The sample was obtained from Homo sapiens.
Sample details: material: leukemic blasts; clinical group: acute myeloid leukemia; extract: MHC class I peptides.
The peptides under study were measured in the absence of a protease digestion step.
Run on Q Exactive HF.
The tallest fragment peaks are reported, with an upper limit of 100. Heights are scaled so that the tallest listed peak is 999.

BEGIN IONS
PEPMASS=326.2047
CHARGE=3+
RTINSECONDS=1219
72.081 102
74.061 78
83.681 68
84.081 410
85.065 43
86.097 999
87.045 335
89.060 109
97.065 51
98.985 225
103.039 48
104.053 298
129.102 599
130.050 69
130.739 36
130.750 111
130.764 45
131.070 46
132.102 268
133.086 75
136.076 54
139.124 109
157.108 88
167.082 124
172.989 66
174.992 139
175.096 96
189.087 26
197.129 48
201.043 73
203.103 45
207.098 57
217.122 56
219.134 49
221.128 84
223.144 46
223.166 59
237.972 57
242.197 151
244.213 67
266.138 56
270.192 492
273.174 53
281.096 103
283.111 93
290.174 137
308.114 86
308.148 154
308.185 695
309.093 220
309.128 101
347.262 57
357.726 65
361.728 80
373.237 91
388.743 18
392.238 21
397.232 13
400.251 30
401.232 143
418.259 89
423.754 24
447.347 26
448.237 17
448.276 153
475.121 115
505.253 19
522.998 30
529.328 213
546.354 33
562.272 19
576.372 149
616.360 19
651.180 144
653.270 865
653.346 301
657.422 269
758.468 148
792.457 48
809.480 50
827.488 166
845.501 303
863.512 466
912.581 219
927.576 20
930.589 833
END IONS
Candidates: {"RIMKKTSL": "almost certain, 99%"}
PTMs: none; Elemental formula: C42H81N13O11S; Cleavages seen: 6 of 7; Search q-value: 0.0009
Annotated peaks: 132.10 y(1) +L, 219.13 y(2) +S, 448.28 y(4) +KT, 576.37 y(5) +K, 270.19 b(2) +RI, 401.23 b(3) +M, 529.33 b(4) +K, 657.42 b(5) +K, 758.47 b(6) +T, 845.50 b(7) +S, 827.49 b(7)-H2O, 242.20 a(2), 373.24 a(3), 74.06 imm(T), 84.08 imm(K-NH3), 86.10 imm(L/I), 104.05 imm(M)